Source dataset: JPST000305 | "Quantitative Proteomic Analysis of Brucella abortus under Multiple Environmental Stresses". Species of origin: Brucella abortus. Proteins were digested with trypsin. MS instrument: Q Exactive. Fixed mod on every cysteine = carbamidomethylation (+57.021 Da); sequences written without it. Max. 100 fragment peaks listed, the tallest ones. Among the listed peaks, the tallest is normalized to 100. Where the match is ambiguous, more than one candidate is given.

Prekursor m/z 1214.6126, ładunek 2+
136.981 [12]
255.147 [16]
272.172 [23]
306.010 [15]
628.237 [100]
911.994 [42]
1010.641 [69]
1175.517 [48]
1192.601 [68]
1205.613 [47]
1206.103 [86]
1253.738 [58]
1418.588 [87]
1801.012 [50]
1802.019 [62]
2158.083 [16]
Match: FTGANDYAAIEGADVVIVTAGVPR, carrying a sodium ion in place of a proton (+21.982 Da) at an undetermined site (40%); alternatively none of these (60%)
Peak identities: 255.147: y2-NH3; 272.172: y2; 628.237: b6; 1010.641: y10; 1175.517: b11; 1205.613: parent-H2O^2; 1206.103: parent-NH3^2; 1253.738: y13; 1418.588: b14; 1801.012: y18; 1802.019: y18 isotope